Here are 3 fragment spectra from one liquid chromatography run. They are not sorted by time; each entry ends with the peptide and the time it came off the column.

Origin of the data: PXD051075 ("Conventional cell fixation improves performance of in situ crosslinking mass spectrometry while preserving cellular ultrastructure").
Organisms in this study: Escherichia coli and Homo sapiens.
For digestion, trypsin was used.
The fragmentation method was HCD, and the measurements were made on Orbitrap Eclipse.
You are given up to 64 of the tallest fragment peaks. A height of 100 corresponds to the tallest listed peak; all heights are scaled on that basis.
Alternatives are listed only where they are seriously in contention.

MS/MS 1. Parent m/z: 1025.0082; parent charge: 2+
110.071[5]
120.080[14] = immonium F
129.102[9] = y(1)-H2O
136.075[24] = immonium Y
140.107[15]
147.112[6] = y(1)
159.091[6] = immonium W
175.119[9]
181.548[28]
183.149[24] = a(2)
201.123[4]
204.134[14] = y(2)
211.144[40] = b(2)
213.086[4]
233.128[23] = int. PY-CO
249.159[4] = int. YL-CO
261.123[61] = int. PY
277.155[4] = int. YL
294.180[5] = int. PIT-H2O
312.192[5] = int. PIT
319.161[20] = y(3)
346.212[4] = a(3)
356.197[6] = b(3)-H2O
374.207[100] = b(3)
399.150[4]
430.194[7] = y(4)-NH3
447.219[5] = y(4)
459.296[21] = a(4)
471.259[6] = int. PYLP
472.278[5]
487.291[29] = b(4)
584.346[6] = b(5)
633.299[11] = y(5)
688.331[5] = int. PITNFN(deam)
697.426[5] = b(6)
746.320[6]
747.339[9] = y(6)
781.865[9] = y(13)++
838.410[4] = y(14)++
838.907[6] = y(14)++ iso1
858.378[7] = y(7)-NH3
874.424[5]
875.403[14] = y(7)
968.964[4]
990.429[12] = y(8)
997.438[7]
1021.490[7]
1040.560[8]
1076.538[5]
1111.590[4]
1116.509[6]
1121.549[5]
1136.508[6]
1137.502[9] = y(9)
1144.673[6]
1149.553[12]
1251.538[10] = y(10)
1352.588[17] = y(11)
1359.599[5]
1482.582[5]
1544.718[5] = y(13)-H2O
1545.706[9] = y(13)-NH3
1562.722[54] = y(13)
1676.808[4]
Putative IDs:
1. IPYLPITNFN(deam)QNWQDGK (prob. 95%)
Recorded at 159.3 min

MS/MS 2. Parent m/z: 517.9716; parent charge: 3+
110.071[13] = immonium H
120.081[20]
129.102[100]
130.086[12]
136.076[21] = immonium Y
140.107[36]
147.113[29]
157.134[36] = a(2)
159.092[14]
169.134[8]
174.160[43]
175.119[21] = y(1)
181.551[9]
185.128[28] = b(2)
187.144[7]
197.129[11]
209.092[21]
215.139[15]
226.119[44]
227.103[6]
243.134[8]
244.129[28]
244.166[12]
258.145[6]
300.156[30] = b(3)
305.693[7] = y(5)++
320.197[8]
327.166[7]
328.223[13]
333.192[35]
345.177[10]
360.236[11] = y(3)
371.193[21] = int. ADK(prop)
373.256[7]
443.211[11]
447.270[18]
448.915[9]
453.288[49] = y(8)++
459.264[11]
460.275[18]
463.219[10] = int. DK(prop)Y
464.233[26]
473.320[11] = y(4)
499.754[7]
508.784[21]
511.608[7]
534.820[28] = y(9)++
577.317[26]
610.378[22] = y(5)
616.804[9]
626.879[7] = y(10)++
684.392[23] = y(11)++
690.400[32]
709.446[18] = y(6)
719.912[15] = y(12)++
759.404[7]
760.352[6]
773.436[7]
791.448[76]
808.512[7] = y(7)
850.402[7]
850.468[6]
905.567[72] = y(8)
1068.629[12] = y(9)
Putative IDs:
1. LADK(prop)YPVVHIGKR (prob. 90%)
Recorded at 65.0 min

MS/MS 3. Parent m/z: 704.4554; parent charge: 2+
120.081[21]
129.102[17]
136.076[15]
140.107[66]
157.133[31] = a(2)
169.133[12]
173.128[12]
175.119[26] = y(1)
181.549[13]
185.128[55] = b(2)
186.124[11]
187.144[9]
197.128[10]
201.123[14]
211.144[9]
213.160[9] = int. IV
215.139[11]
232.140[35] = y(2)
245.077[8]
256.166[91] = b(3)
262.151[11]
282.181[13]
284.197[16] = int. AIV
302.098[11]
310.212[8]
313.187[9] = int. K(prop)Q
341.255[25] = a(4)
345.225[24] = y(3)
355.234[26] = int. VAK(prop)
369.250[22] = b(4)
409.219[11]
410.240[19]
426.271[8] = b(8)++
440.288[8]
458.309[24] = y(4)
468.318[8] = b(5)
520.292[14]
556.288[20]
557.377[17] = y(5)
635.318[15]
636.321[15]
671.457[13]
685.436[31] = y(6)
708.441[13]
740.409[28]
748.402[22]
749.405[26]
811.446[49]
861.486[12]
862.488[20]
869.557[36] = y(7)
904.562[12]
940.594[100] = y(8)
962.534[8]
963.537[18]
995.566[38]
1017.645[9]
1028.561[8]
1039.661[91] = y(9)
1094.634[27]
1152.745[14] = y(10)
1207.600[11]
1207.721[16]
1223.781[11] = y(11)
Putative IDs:
1. LAAIVAK(prop)QVLLGR (prob. 90%)
Recorded at 144.3 min